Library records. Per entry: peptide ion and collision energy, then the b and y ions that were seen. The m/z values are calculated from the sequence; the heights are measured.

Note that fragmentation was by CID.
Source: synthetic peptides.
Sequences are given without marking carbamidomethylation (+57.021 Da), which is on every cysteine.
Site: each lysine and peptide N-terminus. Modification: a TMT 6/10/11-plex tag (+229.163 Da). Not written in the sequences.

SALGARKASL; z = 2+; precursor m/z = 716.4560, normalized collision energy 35
317.202 26 b1
388.239 42 b2
466.298 11 y7²⁺
501.323 42 b3
522.840 11 y8²⁺
558.345 47 b4
571.874 47 b7²⁺
607.393 95 b8²⁺
629.382 63 b5
647.429 47 y4
650.909 100 b9²⁺
785.483 32 b6
803.530 16 y5
874.567 11 y6
931.589 58 y7
1044.673 26 y8
1115.710 26 y9

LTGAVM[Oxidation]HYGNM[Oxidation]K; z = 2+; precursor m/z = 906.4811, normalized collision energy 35
343.254 6 b1
376.276 5 y1
444.302 6 b2
501.323 4 b3
523.311 3 y2
571.270 1 y7²⁺
572.361 16 b4
637.354 2 y3
671.429 24 b5
684.834 3 y10²⁺
694.376 15 y4
718.847 2 b11²⁺
735.358 9 y11²⁺
818.464 15 b6
857.439 100 y5
955.523 10 b7
994.498 15 y6
1118.587 10 b8
1141.533 8 y7
1175.608 2 b9
1240.602 7 y8
1289.651 3 b10
1311.639 2 y9
1368.660 5 y10
1436.686 3 b11
1469.708 6 y11

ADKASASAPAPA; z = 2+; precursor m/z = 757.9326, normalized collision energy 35
355.198 3 y4
416.234 4 b2
501.803 3 b6²⁺
545.319 12 b7²⁺
580.837 26 b8²⁺
629.364 10 b9²⁺
664.882 100 b10²⁺
713.409 3 b11²⁺
844.529 1 b4
931.561 1 b5
1002.598 3 b6
1089.630 4 b7
1099.631 4 y10
1160.668 18 b8
1328.757 5 b10

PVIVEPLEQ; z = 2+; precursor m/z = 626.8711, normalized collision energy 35
276.119 6 y2
426.291 4 b2
486.256 78 y4
539.375 13 b3
615.298 18 y5
638.444 31 b4
714.367 6 y6
767.486 100 b5
827.451 4 y7
864.539 1 b6
977.623 24 b7
1106.666 48 b8

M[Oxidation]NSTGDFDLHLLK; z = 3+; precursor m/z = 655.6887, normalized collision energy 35
370.255 30 y4²⁺
376.276 39 y1
377.206 6 b1
426.797 36 y5²⁺
489.360 100 y2
491.249 3 b2
557.845 39 y7²⁺
578.281 6 b3
602.444 76 y3
643.869 6 y9²⁺
679.328 3 b4
682.311 79 b10²⁺
738.853 36 b11²⁺
739.503 55 y4
794.930 18 y12²⁺
851.377 27 b6
852.587 12 y5
1113.472 30 b8
1114.682 12 y7
1226.556 27 b9

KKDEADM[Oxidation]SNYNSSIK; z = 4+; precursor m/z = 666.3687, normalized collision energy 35
332.216 1 y4²⁺
353.909 13 b3³⁺
376.276 96 y1
389.237 1 y5²⁺
396.923 1 b4³⁺
420.602 1 b5³⁺
458.945 58 b6³⁺
470.769 4 y6²⁺
489.360 61 y2
507.957 6 b7³⁺
530.360 14 b3²⁺
536.967 6 b8³⁺
571.306 1 y8²⁺
574.982 49 b9³⁺
576.392 51 y3
587.428 1 b1
594.881 4 b4²⁺
629.336 64 b10³⁺
630.400 80 b5²⁺
644.824 13 y9²⁺
687.913 25 b6²⁺
692.682 4 y14³⁺
696.361 100 b12³⁺
702.337 1 y10²⁺
725.372 70 b13³⁺
761.431 6 b7²⁺
763.066 19 b14³⁺
777.467 32 y5
802.377 1 y12²⁺
804.947 6 b8²⁺
859.891 1 y13²⁺
861.969 36 b9²⁺
940.530 4 y6
943.500 36 b10²⁺
944.686 7 b2
1000.522 20 b11²⁺
1044.038 6 b12²⁺
1087.554 4 b13²⁺
1288.641 3 y9

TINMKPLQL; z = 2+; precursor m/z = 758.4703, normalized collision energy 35
331.218 9 b1
444.302 7 b2
470.297 6 y4
523.825 49 b5²⁺
558.345 10 b3
572.352 6 b6²⁺
628.894 40 b7²⁺
689.385 9 b4
692.923 100 b8²⁺
827.555 13 y5
958.596 6 y6
1046.643 22 b5
1072.639 16 y7
1185.723 10 y8
1256.780 3 b7

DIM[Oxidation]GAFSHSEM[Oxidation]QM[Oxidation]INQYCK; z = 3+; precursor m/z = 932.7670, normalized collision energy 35
345.197 8 b1
376.276 22 y1
458.281 6 b2
536.306 42 y2
552.771 8 b8²⁺
596.287 8 b9²⁺
601.299 6 y7²⁺
605.317 6 b3
660.808 17 b10²⁺
662.338 3 b4
699.370 56 y3
733.375 11 b5
734.326 25 b11²⁺
738.846 6 y9²⁺
798.355 39 b12²⁺
803.367 3 y10²⁺
827.428 33 y4
846.883 8 y11²⁺
871.873 39 b13²⁺
880.444 22 b6
915.413 100 y12²⁺
941.471 75 y5
958.929 3 y13²⁺
967.476 17 b7
985.436 31 b15²⁺
1032.463 8 y14²⁺
1049.466 25 b16²⁺
1054.555 39 y6
1067.982 6 y15²⁺
1104.535 19 b8
1130.997 11 b17²⁺
1170.010 6 y17²⁺
1191.567 6 b9
1201.591 19 y7
1211.013 6 b18²⁺
1226.552 6 y18²⁺
1320.609 17 b10
1329.649 8 y8
1476.685 6 y9
1692.759 6 y11